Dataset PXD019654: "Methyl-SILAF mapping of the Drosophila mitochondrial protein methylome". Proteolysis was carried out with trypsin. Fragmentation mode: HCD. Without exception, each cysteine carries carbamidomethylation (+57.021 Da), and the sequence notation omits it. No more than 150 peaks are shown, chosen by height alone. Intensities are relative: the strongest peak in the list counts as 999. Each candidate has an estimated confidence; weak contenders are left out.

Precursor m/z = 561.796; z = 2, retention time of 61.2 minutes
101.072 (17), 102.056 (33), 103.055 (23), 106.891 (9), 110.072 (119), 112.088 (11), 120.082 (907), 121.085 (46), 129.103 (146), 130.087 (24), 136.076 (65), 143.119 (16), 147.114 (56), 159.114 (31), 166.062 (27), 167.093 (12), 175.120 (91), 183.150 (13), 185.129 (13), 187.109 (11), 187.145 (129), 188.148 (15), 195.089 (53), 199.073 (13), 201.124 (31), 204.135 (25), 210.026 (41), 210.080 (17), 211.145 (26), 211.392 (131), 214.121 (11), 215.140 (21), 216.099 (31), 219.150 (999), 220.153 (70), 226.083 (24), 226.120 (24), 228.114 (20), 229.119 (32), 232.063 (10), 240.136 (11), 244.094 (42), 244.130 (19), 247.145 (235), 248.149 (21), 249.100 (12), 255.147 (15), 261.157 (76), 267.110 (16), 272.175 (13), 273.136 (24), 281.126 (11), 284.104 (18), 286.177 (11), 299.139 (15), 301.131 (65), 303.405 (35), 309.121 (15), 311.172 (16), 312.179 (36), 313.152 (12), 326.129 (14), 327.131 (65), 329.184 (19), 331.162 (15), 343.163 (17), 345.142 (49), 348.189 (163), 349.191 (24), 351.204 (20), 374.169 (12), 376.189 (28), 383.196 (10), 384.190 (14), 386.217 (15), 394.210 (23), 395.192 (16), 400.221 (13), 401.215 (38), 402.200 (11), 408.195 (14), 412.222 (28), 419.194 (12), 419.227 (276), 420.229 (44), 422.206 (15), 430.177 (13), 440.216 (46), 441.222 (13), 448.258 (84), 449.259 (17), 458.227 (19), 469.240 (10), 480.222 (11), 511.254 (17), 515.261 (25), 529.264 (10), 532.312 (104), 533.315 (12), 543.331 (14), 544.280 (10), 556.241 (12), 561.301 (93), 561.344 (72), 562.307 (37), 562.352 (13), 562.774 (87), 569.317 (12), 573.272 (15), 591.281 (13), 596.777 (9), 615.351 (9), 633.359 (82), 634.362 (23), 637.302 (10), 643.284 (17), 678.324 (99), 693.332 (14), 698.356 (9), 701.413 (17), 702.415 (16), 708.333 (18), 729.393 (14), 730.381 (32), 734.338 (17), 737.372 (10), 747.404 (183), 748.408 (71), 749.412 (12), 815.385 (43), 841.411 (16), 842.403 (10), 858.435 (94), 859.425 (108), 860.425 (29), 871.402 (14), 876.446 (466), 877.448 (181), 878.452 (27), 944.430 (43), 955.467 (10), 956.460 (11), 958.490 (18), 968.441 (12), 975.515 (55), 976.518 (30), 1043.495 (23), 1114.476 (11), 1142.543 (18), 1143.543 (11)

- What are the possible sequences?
  1. FVENTIASNK | 0.99

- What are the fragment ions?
  - 102.056: Imm-E
- 120.082: Imm-F
- 121.085: Imm-F 13C
- 129.103: y1-H2O
- 130.087: y1-NH3
- 147.114: y1
- 185.129: internal-IA
- 187.145: internal-TI-CO
- 188.148: internal-TI-CO 13C
- 201.124: internal-VE-CO
- 215.140: internal-TI
- 216.099: internal-NT
- 219.150: a2
- 220.153: a2 13C
- 226.083: internal-EN-H2O
- 229.119: internal-VE
- 244.094: internal-EN
- 244.130: y2-NH3
- 247.145: b2
- 248.149: b2 13C
- 261.157: y2
- 286.177: internal-TIA
- 311.172: internal-NTI-H2O
- 327.131: internal-ENT-H2O
- 329.184: internal-NTI
- 331.162: y3-NH3
- 343.163: internal-VEN
- 345.142: internal-ENT
- 348.189: y3
- 349.191: y3 13C
- 376.189: b3
- 400.221: internal-NTIA
- 401.215: y4-H2O
- 402.200: y4-NH3
- 419.227: y4
- 420.229: y4 13C
- 458.227: internal-ENTI
- 532.312: y5
- 533.315: y5 13C
- 573.272: b5-H2O
- 591.281: b5
- 615.351: y6-H2O
- 633.359: y6
- 634.362: y6 13C
- 729.393: y7-H2O
- 730.381: y7-NH3
- 747.404: y7
- 748.408: y7 13C
- 749.412: y7 13C2
- 858.435: y8-H2O
- 859.425: y8-NH3
- 860.425: y8-NH3 13C
- 876.446: y8
- 877.448: y8 13C
- 878.452: y8 13C2
- 958.490: y9-NH3
- 975.515: y9
- 976.518: y9 13C

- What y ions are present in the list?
  y1, y2, y3, y4, y5, y6, y7, y8 and y9.